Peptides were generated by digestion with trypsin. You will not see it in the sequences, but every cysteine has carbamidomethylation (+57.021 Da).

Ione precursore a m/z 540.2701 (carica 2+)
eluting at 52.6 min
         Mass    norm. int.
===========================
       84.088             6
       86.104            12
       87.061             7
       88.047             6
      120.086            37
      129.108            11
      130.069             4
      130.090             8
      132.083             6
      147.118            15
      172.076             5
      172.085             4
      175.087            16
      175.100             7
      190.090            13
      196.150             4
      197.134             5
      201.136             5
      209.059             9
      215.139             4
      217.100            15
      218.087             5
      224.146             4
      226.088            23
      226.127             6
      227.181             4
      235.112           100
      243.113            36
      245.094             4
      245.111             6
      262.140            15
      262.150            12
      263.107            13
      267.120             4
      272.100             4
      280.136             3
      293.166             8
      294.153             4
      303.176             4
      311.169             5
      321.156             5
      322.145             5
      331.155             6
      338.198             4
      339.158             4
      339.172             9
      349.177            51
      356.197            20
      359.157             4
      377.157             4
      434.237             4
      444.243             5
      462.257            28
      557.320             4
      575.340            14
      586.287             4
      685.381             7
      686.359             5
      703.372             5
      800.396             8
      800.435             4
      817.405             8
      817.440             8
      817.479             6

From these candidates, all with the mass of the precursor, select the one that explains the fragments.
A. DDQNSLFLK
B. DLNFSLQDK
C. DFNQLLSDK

Select C (DFNQLLSDK). Match counts for b and y ions: 1 for A, 2 for B and 9 for C.

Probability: 0.99
Ion assignments:
y1-NH3 130.090
y1 147.118
a2 235.112
internal NQ 243.113
b2-H2O 245.094
y2-NH3 245.111
y2 262.140
b2 263.107
y3-H2O 331.155
y3 349.177
internal NQL 356.197
b3 377.157
y4-H2O 444.243
y4 462.257
y5-H2O 557.320
y5 575.340
y6-H2O 685.381
y6-NH3 686.359
y6 703.372
b7-H2O 800.396
y7 817.440